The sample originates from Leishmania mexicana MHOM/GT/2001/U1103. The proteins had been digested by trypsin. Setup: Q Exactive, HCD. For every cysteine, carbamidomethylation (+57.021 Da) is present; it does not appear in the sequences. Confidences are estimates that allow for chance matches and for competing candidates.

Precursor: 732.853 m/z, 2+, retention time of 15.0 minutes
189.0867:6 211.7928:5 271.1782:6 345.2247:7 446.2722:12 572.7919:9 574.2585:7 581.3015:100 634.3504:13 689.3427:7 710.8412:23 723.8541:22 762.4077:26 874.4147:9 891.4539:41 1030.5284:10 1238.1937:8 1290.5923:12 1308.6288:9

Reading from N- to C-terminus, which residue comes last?
R (arginine).

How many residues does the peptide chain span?
Its length is 13 residues.

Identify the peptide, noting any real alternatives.
STDNREQSTTGIR
Estimated probability: 99%
Alternative assignments: nothing close

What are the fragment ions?
189.0867,b(2)
271.1782,y(2)-NH3
345.2247,y(3)
446.2722,y(4)
572.7919,y(10)-NH3^2
574.2585,b(5)
581.3015,y(10)^2
634.3504,y(6)
689.3427,y(12)^2
723.8541,precursor-H2O^2
762.4077,y(7)
891.4539,y(8)
1030.5284,y(9)-NH3
1290.5923,b(12)

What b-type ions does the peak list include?
b2, b5 and b12.

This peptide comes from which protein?
RRM domain-containing protein (LMXM_33_2700, E9B560), residues 167 to 179.

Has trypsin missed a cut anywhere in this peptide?
1, namely after R5.